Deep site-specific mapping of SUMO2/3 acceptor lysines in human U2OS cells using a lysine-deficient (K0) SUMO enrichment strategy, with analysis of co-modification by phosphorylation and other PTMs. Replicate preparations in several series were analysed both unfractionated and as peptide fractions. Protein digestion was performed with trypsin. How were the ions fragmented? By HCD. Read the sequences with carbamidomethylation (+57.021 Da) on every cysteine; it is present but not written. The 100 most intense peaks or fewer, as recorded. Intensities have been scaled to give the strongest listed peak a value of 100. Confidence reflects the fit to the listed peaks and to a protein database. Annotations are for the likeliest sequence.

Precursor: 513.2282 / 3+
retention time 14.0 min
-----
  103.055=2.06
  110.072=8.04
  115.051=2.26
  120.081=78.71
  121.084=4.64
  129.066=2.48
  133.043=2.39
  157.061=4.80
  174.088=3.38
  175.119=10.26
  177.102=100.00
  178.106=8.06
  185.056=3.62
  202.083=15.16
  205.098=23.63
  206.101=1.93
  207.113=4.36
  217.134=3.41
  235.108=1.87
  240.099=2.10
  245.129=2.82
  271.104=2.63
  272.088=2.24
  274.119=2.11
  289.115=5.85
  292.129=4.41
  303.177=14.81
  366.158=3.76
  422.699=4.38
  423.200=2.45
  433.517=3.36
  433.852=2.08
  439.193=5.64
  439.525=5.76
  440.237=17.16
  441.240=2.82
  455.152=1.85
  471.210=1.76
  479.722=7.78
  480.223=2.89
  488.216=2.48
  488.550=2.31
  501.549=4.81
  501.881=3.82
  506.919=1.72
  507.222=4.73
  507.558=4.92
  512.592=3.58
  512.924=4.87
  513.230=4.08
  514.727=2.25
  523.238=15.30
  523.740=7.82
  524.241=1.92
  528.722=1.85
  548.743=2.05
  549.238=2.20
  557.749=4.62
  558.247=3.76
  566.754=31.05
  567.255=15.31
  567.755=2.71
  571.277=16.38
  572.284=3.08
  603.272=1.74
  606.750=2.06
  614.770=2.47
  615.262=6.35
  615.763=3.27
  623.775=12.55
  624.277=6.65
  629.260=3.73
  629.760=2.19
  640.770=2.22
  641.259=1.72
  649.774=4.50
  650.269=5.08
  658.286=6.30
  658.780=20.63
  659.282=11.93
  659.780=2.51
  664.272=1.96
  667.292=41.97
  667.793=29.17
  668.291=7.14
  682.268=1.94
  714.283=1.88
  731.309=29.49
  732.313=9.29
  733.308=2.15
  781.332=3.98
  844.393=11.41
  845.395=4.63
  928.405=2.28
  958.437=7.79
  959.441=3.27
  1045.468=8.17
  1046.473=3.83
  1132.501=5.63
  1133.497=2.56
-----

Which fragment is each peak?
[(175.119, "y1"), (303.177, "y2"), (440.237, "y3"), (571.277, "y4"), (731.309, "y5"), (366.158, "y5++"), (844.393, "y6"), (422.699, "y6++"), (958.437, "y7"), (479.722, "y7++"), (1045.468, "y8"), (523.238, "y8++"), (1132.501, "y9"), (566.754, "y9++"), (623.775, "y10++"), (667.292, "y11++"), (205.098, "b2"), (292.129, "b3"), (714.283, "y5-NH3"), (471.210, "y7-NH3++"), (557.749, "y9-H2O++"), (614.770, "y10-H2O++"), (615.262, "y10-NH3++"), (658.286, "y11-H2O++"), (658.780, "y11-NH3++"), (274.119, "b3-H2O"), (177.102, "a2"), (507.222, "parent-H2O+++"), (513.230, "parent+++"), (174.088, "SN-CO internal"), (202.083, "SN internal"), (207.113, "FS-CO internal"), (235.108, "FS internal"), (271.104, "SNS-H2O internal"), (289.115, "SNS internal"), (110.072, "immonium H"), (120.081, "immonium F"), (133.043, "immonium C(cam)"), (121.084, "immonium F isotope"), (178.106, "a2 isotope"), (206.101, "b2 isotope"), (423.200, "y6++ isotope"), (441.240, "y3 isotope"), (480.223, "y7++ isotope"), (507.558, "parent-H2O+++ isotope"), (523.740, "y8++ isotope"), (524.241, "y8++ 2nd isotope"), (558.247, "y9-H2O++ isotope"), (567.255, "y9++ isotope"), (567.755, "y9++ 2nd isotope"), (572.284, "y4 isotope"), (615.763, "y10-NH3++ isotope"), (624.277, "y10++ isotope"), (659.282, "y11-NH3++ isotope"), (659.780, "y11-NH3++ 2nd isotope"), (667.793, "y11++ isotope"), (668.291, "y11++ 2nd isotope"), (732.313, "y5 isotope"), (845.395, "y6 isotope"), (959.441, "y7 isotope"), (1046.473, "y8 isotope"), (1133.497, "y9 isotope")]

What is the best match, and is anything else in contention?
GFSNSSNLCMHQR, 0.99

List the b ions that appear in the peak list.
b2 and b3.

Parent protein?
Zinc finger protein 664 (ZNF664, Q8N3J9), residues 123 to 135.